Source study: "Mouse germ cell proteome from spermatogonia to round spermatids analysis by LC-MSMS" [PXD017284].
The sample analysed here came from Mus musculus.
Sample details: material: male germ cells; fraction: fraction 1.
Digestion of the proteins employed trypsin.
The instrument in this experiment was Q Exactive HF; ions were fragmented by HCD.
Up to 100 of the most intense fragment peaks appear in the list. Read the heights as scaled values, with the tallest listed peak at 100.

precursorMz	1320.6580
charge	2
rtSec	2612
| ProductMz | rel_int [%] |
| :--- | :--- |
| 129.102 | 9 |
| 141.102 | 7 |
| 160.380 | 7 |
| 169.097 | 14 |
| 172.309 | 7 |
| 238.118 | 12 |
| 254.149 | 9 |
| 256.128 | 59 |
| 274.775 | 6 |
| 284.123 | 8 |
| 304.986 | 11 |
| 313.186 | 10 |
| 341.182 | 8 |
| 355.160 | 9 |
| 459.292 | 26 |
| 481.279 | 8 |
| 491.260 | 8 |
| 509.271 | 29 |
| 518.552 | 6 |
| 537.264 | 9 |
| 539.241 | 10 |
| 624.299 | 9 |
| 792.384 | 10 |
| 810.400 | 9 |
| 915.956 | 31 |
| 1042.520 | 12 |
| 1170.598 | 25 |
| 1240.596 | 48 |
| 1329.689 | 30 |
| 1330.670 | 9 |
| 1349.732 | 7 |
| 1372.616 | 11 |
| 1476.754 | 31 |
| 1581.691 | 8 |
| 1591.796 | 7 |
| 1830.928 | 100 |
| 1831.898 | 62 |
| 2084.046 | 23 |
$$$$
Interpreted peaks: 459.292 -> y4, 1329.689 -> y12, 1476.754 -> y13, 1591.796 -> y14, 1830.928 -> y17, 915.956 -> y17++, 2084.046 -> y20, 1042.520 -> y20++, 810.400 -> b9, 129.102 -> y1-H2O, 284.123 -> b3-H2O, 539.241 -> b6-H2O, 792.384 -> b9-H2O, 141.102 -> int. PA-CO, 169.097 -> int. PA, 238.118 -> int. PAS-H2O, 254.149 -> int. PGV, 256.128 -> int. PAS, 313.186 -> int. SKP, 355.160 -> int. PAAD
Sequence: DSVPASPGVPAADFPAETEQSKPSKK
Reliability: possible
Close rivals: none found
Measured neutral mass: 2639.301 Da